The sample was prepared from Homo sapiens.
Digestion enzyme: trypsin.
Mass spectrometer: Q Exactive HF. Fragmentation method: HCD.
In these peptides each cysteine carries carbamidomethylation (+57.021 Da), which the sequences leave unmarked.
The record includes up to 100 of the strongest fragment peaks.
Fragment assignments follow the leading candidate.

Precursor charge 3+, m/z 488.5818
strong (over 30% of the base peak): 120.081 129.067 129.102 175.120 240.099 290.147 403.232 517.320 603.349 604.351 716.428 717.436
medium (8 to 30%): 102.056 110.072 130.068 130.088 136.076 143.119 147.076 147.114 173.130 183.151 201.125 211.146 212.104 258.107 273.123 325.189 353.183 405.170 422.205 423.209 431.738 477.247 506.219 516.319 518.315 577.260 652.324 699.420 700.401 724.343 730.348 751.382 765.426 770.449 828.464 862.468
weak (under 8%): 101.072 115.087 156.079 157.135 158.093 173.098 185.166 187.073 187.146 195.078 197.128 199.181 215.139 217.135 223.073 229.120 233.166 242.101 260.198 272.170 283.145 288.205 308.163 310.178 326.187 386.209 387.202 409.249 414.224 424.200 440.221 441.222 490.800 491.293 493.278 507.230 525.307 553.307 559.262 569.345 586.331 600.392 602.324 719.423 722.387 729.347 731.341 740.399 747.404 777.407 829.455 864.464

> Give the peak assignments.
y1: 175.120
y2: 290.147
y3: 405.170
y4: 506.219
y5: 577.260
b6: 740.399
y1-NH3: 158.093
y2-NH3: 273.123
b6-H2O: 722.387
F immonium: 120.081
Y immonium: 136.076

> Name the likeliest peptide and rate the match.
KLFYSTFATDDR
Match confidence: 99%

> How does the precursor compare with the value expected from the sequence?
The calculated m/z comes out at 488.5770, for an error of +9.8 ppm.

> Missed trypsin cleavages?
1 missed: after K1.

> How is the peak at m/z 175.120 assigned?
The peak at m/z 175.120 is assigned to y1, which represents the last residue (R), charge 1+.

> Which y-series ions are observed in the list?
y1, y2, y3, y4 and y5.